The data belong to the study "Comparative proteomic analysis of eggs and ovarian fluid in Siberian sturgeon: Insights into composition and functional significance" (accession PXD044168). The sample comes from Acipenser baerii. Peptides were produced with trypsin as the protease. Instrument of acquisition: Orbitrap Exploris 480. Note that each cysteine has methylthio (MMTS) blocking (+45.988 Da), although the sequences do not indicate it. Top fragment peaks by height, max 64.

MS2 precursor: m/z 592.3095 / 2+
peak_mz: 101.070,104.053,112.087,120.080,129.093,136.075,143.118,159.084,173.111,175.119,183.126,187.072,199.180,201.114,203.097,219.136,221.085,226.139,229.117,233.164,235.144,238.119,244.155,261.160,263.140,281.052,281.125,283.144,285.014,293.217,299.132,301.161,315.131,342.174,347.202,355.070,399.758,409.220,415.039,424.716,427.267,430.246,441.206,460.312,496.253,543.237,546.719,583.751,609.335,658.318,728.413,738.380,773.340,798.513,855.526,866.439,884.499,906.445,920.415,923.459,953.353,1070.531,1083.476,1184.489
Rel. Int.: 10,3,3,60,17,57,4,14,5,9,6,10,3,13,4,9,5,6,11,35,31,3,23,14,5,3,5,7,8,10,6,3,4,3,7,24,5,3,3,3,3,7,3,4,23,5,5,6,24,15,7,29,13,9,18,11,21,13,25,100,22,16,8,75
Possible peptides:
* LFGQEISFSR (confidence 99%)
Chemical formula: C54H82N14O16; Monoisotopic mass: 1182.6033 Da; Share of listed intensity explained: 38%; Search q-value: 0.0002; Precursor neutral mass: 1182.604 Da
Fragment annotation: y(1) = 175.119, y(3) = 409.220, y(4) = 496.253, y(5) = 609.335, y(6) = 738.380, y(7) = 866.439, y(8) = 923.459, y(9) = 1070.531, b(2) = 261.160, y(7)-H2O++ = 424.716, a(2) = 233.164, internal-GQE = 315.131, Imm-Q = 101.070, Imm-R-NH3 = 112.087, Imm-F = 120.080